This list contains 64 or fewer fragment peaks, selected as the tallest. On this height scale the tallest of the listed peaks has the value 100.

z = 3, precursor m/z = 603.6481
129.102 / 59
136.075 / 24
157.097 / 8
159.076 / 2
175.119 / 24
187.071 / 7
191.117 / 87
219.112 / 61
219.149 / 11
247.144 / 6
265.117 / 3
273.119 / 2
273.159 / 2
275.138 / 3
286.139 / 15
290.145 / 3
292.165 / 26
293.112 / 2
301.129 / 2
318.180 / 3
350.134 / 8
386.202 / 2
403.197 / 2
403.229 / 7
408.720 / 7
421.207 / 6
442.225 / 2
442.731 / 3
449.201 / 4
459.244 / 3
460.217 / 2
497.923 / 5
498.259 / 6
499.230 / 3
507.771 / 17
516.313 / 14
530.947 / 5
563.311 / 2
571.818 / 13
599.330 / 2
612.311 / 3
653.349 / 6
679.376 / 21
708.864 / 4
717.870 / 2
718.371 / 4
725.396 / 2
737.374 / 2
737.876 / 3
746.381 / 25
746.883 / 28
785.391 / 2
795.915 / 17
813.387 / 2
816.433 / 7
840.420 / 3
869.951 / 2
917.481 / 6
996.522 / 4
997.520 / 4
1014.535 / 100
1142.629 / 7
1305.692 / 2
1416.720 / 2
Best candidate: AFVGEYKPTHYLLDR
Chance of being right: 99%
Mods: none
Elemental formula: C85H125N21O23
Precursor error: -1.8 ppm
Share of listed intensity explained: 96%
Protein's organism: Acetivibrio thermocellus
Marked peaks:
1014.535  y8
191.117  a2
219.112  b2
129.102  internal VG-CO
746.883  y12^2+ 13C
292.165  internal YK
746.381  y12^2+
136.075  imm(Y)
175.119  y1
679.376  y5
795.915  y13^2+
507.771  y8^2+
286.139  internal VGE
516.313  y4
571.818  y9^2+
219.149  internal FV-CO
157.097  internal VG
350.134  internal GEY
408.720  y6^2+
816.433  y6
187.071  internal GE
1142.629  y9
403.229  y3
498.259  y12^3+ 13C
917.481  y7
247.144  internal FV
653.349  y10^2+
421.207  internal EYK
530.947  y13^3+
497.923  y12^3+
997.520  y8-H2O 13C
449.201  internal VGEY
708.864  y11-H2O^2+
996.522  y8-H2O
499.230  internal PTHY
318.180  b3
290.145  y2
612.311  internal PTHYL
265.117  internal EY-CO
459.244  y7^2+
737.876  y12-H2O^2+ 13C
159.076  internal GE-CO
737.374  y12-H2O^2+
403.197  internal EYK-H2O
725.396  internal PTHYLL
293.112  internal EY
1305.692  y10
1416.720  y11-H2O
717.870  y11^2+
301.129  internal HY
273.119  y2-NH3
386.202  y3-NH3

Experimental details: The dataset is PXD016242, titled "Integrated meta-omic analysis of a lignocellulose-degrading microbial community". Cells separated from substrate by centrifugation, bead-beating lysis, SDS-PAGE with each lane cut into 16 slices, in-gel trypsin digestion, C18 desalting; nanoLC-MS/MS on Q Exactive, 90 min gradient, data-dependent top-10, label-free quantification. Proteolysis: trypsin. Tandem mass spectra were obtained on Q Exactive by means of HCD fragmentation.